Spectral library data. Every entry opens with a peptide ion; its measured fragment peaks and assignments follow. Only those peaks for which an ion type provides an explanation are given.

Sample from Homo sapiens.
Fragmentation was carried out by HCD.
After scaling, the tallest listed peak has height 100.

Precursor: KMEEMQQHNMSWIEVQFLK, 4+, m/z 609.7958
110.072(11) imm. H
120.082(23) imm. F
129.103(47) y_1-H2O
130.087(23) y_1-NH3
147.114(29) y_1
159.093(69) imm. W
215.140(10) IE-CO internal
228.136(19) VQ internal
233.098(6) ME-CO internal
243.136(15) IE internal
252.111(8) HN internal
260.199(17) y_2
261.092(7) ME internal
274.120(6) SW internal
276.136(6) QF internal
339.168(39) EVQ-H2O internal
357.178(19) EVQ internal
375.205(23) VQF internal
389.222(7) QFL internal
407.268(34) y_3
504.247(15) EVQF internal
517.316(12) y_4-H2O
518.303(22) y_4-NH3
535.324(20) y_4
570.241(7) b_9-NH3++
578.750(10) b_9++
579.251(11) b_9++ M+1
634.396(61) y_5
649.272(6) b_5
678.786(9) b_11-H2O++
687.793(10) b_11++
745.430(28) y_6-H2O
763.439(100) y_6
876.523(14) y_7
Chance of being right: 0.99

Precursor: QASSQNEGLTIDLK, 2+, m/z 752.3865
101.071(24) a_1
129.102(47) y_1-H2O
130.086(24) y_1-NH3
147.113(56) y_1
172.108(47) a_2
182.092(19) b_2-H2O
183.076(24) b_2-NH3
200.102(48) b_2
216.098(35) SQ internal
260.196(71) y_2
270.111(17) b_3-NH3
287.136(11) b_3
330.165(11) TID internal
356.156(10) b_4-H2O
375.224(60) y_3
488.309(21) y_4
589.356(60) y_5
600.807(8) y_11-NH3++
702.438(9) y_6
728.283(11) b_7-NH3
743.381(100) precursor-H2O++
759.463(63) y_7
785.309(8) b_8-NH3
888.495(22) y_8
1002.549(57) y_9
1113.566(9) y_10-NH3
1114.577(11) y_10-NH3 M+1
1217.620(25) y_11
1226.582(36) b_12-H2O
1227.567(19) b_12-NH3
1304.662(43) y_12
Chance of being right: 0.99

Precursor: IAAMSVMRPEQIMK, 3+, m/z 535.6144
101.071(24) imm. Q
104.053(51) imm. M
129.102(53) y_1-H2O
130.086(33) y_1-NH3
147.112(57) y_1
157.133(91) a_2
175.089(18) AM-CO internal
185.128(90) b_2
203.084(11) AM internal
256.165(19) b_3
274.120(11) AAM internal
278.152(49) y_2
609.816(33) y_10++
675.338(31) y_11++
710.855(100) y_12++
745.379(12) y_6
746.374(94) y_13++
1214.594(16) b_11
1218.625(18) y_10
Chance of being right: 0.99

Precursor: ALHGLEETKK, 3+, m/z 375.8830
110.073(65) imm. H
129.104(100) y_1-H2O
130.088(26) y_1-NH3
143.120(21) GL-CO internal
147.115(37) y_1
157.136(62) a_2
171.115(9) GL internal
185.131(13) b_2
188.634(21) y_3++
195.091(29) HG internal
212.143(8) TK-H2O internal
223.158(6) LH-CO internal
230.153(32) TK internal
244.150(21) y_4-H2O++
251.153(19) LH internal
257.201(6) y_2-H2O
275.212(19) y_2
304.181(13) b_3-H2O
308.176(24) LHG internal
308.673(20) y_5-H2O++
314.511(52) y_8+++
322.191(20) b_3
352.206(11) y_9+++
358.250(5) y_3-H2O
359.198(7) ETK internal
379.214(27) b_4
402.731(15) y_7++
437.219(22) HGLE internal
462.257(16) y_8-H2O++
464.304(12) a_5
471.262(85) y_8++
487.294(20) y_4-H2O
492.300(23) b_5
505.305(31) y_4
527.807(7) y_9++
616.338(14) y_5-H2O
621.343(18) b_6
634.349(23) y_5
747.434(7) y_6
786.449(6) y_7-H2O
804.457(30) y_7
Chance of being right: 0.99

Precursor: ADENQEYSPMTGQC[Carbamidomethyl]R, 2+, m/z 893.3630
136.076(3) imm. Y
175.119(9) y_1
187.071(8) b_2
226.081(7) EN-H2O internal
243.109(8) NQ internal
244.093(5) EN internal
245.076(6) DE internal
258.109(8) QE internal
316.114(5) b_3
335.149(8) y_2
354.140(3) ENQ-H2O internal
372.151(7) ENQ internal
430.155(9) b_4
463.208(2) y_3
520.229(17) y_4
541.189(9) b_5-NH3
558.216(11) b_5
621.277(18) y_5
670.226(7) b_6-NH3
687.255(6) b_6
752.321(6) y_6
832.338(5) y_7-NH3
849.370(100) y_7
918.390(4) y_8-H2O
919.372(4) y_8-NH3
920.331(4) b_8-NH3
936.402(77) y_8
1099.463(56) y_9
1210.498(3) y_10-H2O
1228.507(31) y_10
1356.573(5) y_11
Chance of being right: 0.99

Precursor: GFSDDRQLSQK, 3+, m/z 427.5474
120.082(64) imm. F
129.103(13) y_1-H2O
130.087(6) y_1-NH3
147.114(8) y_1
177.103(64) a_2
203.067(2) SD internal
205.098(8) b_2
216.099(2) SQ internal
257.161(2) y_2-H2O
258.146(5) y_2-NH3
275.172(2) y_2
362.205(7) y_3
380.229(7) y_6++
421.544(4) precursor-H2O+++
429.229(4) y_7-NH3++
437.743(36) y_7++
474.196(3) SDDR internal
475.289(1) y_4
485.285(1) RQLS internal
495.258(11) y_8++
513.282(1) DRQL internal
529.768(8) y_9-H2O++
530.262(13) y_9-NH3++
538.773(100) y_9++
874.482(1) y_7
Chance of being right: 0.99